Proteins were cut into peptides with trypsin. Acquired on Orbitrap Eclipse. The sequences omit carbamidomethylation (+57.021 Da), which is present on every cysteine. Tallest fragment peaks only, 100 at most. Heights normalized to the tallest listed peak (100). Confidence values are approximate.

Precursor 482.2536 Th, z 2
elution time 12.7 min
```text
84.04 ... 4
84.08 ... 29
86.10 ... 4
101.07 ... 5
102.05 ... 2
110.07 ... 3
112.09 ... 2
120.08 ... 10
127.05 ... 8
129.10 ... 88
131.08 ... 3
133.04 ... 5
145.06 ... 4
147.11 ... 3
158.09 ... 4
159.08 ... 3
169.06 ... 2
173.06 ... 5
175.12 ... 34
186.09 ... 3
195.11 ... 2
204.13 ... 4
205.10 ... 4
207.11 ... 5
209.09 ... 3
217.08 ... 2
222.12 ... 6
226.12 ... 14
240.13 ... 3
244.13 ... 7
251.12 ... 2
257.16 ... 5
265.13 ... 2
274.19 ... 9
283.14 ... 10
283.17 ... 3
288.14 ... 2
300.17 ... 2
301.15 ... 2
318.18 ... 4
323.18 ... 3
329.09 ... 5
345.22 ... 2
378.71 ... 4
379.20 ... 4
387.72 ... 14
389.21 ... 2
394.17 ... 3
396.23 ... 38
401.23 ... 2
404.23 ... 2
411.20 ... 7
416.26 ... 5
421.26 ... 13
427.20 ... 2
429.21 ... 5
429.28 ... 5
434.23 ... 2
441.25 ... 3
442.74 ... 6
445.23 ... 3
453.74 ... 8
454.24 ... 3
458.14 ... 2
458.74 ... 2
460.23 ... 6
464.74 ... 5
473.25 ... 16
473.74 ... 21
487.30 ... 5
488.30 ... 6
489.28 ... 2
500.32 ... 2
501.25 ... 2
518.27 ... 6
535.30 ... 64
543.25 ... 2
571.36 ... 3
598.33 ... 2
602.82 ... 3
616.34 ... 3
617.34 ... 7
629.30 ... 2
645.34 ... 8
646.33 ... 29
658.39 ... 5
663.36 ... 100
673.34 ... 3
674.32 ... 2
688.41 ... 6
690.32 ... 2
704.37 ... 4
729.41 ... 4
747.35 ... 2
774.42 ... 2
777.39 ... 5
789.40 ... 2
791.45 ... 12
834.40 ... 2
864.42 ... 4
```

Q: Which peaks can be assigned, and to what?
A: 663.36 is y5, 535.30 is y4, 396.23 is y6++, 175.12 is y1, 84.08 is imm(K-NH3), 646.33 is y5-NH3, 473.74 is p-NH3++, 473.25 is p-H2O++, 387.72 is y6-NH3++, 421.26 is y3, 791.45 is y6, 120.08 is imm(F), 283.14 is b3-H2O, 274.19 is y2, 453.74 is y7++, 244.13 is internal DK, 411.20 is b4-H2O, 518.27 is y4-NH3, 429.21 is b4, 257.16 is y2-NH3, 101.07 is imm(Q), 173.06 is b2, 158.09 is y1-NH3, 84.04 is imm(Q-NH3), 145.06 is a2, 445.23 is y7-NH3++, 301.15 is b3, 404.23 is y3-NH3, 112.09 is imm(R-NH3), 774.42 is y6-NH3, 690.32 is b6, 543.25 is b5

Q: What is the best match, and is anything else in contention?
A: GDKQNFVR (confident)

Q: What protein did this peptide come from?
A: Glucose-6-phosphate 1-dehydrogenase (TGME49_278830, A0A125YW58), residues 803 to 810.

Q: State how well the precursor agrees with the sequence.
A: Theoretical m/z = 482.2540, thus error = -0.8 ppm.